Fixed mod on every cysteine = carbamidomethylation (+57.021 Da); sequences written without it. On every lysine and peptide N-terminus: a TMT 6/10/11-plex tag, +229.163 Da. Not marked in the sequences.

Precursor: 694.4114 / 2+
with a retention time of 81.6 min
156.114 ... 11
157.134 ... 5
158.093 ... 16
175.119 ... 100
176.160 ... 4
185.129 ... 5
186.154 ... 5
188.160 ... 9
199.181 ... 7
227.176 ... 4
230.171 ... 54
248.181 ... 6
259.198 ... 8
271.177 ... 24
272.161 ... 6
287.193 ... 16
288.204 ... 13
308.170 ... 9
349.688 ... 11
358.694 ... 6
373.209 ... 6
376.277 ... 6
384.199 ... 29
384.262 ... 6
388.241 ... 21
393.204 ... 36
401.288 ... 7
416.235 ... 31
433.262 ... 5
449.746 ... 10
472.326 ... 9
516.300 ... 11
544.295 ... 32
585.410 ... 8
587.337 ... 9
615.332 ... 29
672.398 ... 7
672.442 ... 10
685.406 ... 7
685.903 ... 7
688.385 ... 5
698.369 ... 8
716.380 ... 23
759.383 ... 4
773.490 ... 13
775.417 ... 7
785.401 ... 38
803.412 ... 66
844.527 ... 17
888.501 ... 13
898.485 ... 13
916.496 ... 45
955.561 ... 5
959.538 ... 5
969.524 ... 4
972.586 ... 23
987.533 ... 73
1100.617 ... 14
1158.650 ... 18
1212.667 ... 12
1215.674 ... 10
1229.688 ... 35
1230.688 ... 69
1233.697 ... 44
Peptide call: GEQATSLAILR
ID confidence: almost certain
Backbone bonds with an ion: 10 of 10; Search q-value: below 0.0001; From protein: Potassium voltage-gated channel subfamily A member 1 (Kcna1, P16388); Location: 282-292; Measured neutral mass: 1386.808 Da
Identified fragments:
156.114 ... 11 ?
157.134 ... 5 internal LA-CO
158.093 ... 16 y1-NH3
175.119 ... 100 y1
176.160 ... 4 ?
185.129 ... 5 internal LA
186.154 ... 5 ?
188.160 ... 9 ?
199.181 ... 7 internal IL-CO
227.176 ... 4 internal IL
230.171 ... 54 intact tag
248.181 ... 6 ?
259.198 ... 8 a1
271.177 ... 24 y2-NH3
272.161 ... 6 internal SLA
287.193 ... 16 b1
288.204 ... 13 y2
308.170 ... 9 ?
349.688 ... 11 ?
358.694 ... 6 ?
373.209 ... 6 internal ATSL
376.277 ... 6 ?
384.199 ... 29 ?
384.262 ... 6 y3-NH3
388.241 ... 21 a2
393.204 ... 36 ?
401.288 ... 7 y3
416.235 ... 31 b2
433.262 ... 5 ?
449.746 ... 10 ?
472.326 ... 9 y4
516.300 ... 11 a3
544.295 ... 32 b3
585.410 ... 8 y5
587.337 ... 9 a4
615.332 ... 29 b4
672.398 ... 7 ?
672.442 ... 10 y6
685.406 ... 7 p-H2O(2+)
685.903 ... 7 p-NH3(2+)
688.385 ... 5 a5
698.369 ... 8 b5-H2O
716.380 ... 23 b5
759.383 ... 4 ?
773.490 ... 13 y7
775.417 ... 7 a6
785.401 ... 38 b6-H2O
803.412 ... 66 b6
844.527 ... 17 y8
888.501 ... 13 a7
898.485 ... 13 b7-H2O
916.496 ... 45 b7
955.561 ... 5 y9-NH3
959.538 ... 5 a8
969.524 ... 4 b8-H2O
972.586 ... 23 y9
987.533 ... 73 b8
1100.617 ... 14 b9
1158.650 ... 18 ?
1212.667 ... 12 ?
1215.674 ... 10 ?
1229.688 ... 35 ?
1230.688 ... 69 ?
1233.697 ... 44 ?

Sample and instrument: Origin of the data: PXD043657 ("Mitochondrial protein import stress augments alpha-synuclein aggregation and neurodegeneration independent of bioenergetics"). The sample was prepared from Mus musculus. Sample details: material: spinal cord, Triton X-100 insoluble fraction; extract: 0.5% Triton X-100 insoluble fraction. Protease for the digest: trypsin. Note that the instrument was Orbitrap Fusion Lumos.